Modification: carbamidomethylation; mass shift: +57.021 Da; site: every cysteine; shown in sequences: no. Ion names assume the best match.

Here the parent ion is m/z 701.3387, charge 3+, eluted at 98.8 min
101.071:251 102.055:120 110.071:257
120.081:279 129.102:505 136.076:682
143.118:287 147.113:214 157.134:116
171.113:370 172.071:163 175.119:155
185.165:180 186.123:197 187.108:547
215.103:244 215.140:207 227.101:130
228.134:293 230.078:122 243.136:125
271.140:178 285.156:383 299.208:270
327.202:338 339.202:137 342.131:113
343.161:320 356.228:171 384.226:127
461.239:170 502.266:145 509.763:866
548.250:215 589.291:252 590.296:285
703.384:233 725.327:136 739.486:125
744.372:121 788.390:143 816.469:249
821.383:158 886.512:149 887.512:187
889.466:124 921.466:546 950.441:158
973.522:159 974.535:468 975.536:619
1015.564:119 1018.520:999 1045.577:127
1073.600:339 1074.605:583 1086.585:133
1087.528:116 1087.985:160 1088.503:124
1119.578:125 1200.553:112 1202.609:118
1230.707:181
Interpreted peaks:
147.113  y1
921.466  y8
461.239  y8++
1018.520  y9
509.763  y9++
215.103  b2
343.161  b3
129.102  y1-H2O
187.108  a2
101.071  Imm-Q
120.081  Imm-F
136.076  Imm-Y
Potential peptides:
1. DVQFATGTYTPPADYSIQK	very likely
Formula: C95H140N22O32; Calculated mass: 2101.0004 Da; Share of listed intensity explained: 35%; Precursor neutral mass: 2100.994 Da; Order not fixed by the main ion series: D1-V2, F4-T10, P12-Q18
Probable second peptide in the scan: AVGVVSALLSPETR, 2+, precursor 699.90. Ions: b2 171.113, y1 175.119, b3 228.134, b4 327.202, y4 502.266, y5 589.291

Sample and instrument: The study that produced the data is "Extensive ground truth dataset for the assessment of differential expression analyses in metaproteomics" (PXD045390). Peptides were produced with trypsin as the protease. MS2 spectra: HCD, acquired on Orbitrap Exploris 480.